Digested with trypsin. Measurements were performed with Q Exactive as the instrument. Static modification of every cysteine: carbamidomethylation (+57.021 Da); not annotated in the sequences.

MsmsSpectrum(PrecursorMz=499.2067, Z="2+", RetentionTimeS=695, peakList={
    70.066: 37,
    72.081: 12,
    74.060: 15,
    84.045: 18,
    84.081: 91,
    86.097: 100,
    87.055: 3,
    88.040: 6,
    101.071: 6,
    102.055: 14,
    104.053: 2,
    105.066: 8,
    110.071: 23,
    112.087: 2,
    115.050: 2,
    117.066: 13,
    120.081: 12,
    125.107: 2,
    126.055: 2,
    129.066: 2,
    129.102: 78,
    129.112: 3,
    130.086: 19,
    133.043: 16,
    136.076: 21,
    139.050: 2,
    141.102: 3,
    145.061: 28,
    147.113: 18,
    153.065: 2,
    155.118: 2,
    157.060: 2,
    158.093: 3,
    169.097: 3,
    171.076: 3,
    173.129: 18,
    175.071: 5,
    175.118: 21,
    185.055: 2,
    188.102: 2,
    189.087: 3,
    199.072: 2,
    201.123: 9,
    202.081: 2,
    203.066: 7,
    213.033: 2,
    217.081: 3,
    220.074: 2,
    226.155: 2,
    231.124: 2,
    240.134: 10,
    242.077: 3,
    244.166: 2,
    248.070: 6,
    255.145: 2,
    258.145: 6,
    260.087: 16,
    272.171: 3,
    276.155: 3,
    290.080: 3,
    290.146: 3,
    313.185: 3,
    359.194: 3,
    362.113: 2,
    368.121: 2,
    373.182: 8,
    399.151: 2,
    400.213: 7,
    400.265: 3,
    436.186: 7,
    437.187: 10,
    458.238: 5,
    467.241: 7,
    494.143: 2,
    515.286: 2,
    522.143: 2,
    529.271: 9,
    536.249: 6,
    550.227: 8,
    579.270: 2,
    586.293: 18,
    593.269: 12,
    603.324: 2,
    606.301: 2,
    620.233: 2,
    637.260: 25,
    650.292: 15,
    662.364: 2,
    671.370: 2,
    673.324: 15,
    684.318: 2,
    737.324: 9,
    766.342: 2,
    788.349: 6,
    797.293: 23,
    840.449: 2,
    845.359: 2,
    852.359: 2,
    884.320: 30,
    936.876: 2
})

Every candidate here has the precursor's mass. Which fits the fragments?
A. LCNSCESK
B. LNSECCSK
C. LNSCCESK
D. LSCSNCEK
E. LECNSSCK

Result: D, LSCSNCEK. Ion matches (b and y): 2 for A, 2 for B, 2 for C, 9 for D and 2 for E.

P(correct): 0.99
Peak annotations:
84.045 immonium E-H2O
84.081 immonium K-NH3
86.097 immonium L/I
87.055 immonium N
102.055 immonium E
129.102 y1-H2O
130.086 y1-NH3
133.043 immonium C(cam)
147.113 y1
173.129 a2
201.123 b2
258.145 y2-H2O
276.155 y2
362.113 int(CSN)
399.151 y6^2+
436.186 y3
522.143 int(CSNC)
550.227 y4
620.233 y5-NH3
637.260 y5
797.293 y6
884.320 y7